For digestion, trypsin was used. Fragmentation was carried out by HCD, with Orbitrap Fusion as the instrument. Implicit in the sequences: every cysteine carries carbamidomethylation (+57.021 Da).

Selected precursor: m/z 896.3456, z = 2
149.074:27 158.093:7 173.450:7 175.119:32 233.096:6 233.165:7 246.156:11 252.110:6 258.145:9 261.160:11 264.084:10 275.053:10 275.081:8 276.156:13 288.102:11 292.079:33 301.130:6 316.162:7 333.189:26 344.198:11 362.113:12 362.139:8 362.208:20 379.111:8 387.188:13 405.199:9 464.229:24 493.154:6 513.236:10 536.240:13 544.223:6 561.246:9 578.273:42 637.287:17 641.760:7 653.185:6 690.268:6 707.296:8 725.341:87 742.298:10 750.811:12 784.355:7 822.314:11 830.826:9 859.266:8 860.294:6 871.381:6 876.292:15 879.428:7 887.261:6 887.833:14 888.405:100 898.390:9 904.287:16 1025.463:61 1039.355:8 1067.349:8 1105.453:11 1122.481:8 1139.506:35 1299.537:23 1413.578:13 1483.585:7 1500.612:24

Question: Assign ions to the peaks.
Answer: 158.093 is y1-NH3, 175.119 is y1, 246.156 is y2, 252.110 is NH internal, 264.084 is a2, 275.081 is NC internal, 292.079 is b2, 301.130 is HY internal, 316.162 is y3-NH3, 333.189 is y3, 362.113 is CSN internal, 379.111 is b3, 464.229 is y4, 493.154 is b4, 513.236 is y8 2+, 561.246 is y5-NH3, 578.273 is y5, 641.760 is y10-NH3 2+, 653.185 is b5, 707.296 is y11 2+, 725.341 is y6, 742.298 is y12-NH3 2+, 750.811 is y12 2+, 822.314 is y13-NH3 2+, 830.826 is y13 2+, 871.381 is y7-NH3, 876.292 is a7, 887.261 is b7-NH3, 887.833 is precursor-NH3 2+, 888.405 is y7, 904.287 is b7, 1025.463 is y8, 1039.355 is a8, 1067.349 is b8, 1122.481 is y9-NH3, 1139.506 is y9, 1299.537 is y10, 1413.578 is y11, 1483.585 is y12-NH3, 1500.612 is y12

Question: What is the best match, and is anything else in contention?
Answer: MCSNCNHYFNMSAR
Reliability: firm

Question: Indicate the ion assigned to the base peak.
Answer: Peak at m/z 888.405, assigned y7: the last 7 residues (YFNMSAR), charge 1+.

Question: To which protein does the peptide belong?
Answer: Acetyl-coenzyme A carboxylase carboxyl transferase subunit beta (accD, Q8RGA0), residues 74 to 87.

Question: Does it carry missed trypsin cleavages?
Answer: Missed cleavages: none.